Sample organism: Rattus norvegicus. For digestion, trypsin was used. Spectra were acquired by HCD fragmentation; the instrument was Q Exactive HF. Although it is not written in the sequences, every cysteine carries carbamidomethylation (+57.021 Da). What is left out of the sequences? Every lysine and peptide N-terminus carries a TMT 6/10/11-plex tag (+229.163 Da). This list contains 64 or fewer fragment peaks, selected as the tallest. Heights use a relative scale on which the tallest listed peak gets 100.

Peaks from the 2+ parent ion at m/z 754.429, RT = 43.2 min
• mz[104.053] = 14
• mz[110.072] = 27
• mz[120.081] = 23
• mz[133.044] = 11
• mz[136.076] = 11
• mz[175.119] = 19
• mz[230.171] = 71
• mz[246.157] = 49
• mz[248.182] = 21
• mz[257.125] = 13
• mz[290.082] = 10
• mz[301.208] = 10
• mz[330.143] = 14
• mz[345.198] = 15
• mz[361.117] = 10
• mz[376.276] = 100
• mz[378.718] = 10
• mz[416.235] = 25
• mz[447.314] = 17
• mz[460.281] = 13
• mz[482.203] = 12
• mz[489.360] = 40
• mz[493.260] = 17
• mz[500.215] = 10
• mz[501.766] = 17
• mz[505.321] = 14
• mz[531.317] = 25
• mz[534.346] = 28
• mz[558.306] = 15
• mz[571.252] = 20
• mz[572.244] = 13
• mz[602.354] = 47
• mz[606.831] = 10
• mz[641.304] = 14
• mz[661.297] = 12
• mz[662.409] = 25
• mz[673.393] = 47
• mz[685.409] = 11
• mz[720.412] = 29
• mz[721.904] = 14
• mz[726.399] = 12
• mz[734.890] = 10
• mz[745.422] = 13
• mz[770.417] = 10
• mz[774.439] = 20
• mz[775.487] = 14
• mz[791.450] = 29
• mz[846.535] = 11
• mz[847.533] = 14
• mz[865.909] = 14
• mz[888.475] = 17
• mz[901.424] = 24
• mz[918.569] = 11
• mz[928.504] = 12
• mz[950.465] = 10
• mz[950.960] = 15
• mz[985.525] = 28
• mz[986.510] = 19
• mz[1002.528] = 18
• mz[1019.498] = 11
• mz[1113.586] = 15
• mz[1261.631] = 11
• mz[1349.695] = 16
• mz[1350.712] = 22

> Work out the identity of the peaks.
y1 +K = 376.276, y2 +L = 489.360, b1 +A = 301.208, b2 +D = 416.235, b7 = 1019.498, prec-18^2 = 745.422, immonium M = 104.053, whole tag = 230.171

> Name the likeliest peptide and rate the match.
ADTLEMELK (0.99)
Probable co-eluting peptide: MVAAATNNLCEAANAAVQGHASQEK (4+), giving b2 = 460.281, y2 = 505.321, b3 = 531.317, b4 = 602.354, b5 = 673.393, y4 = 720.412, b6 = 774.439, y5 = 791.450, y6 = 928.504, y7 = 985.525, b8 = 1002.528, y8 = 1113.586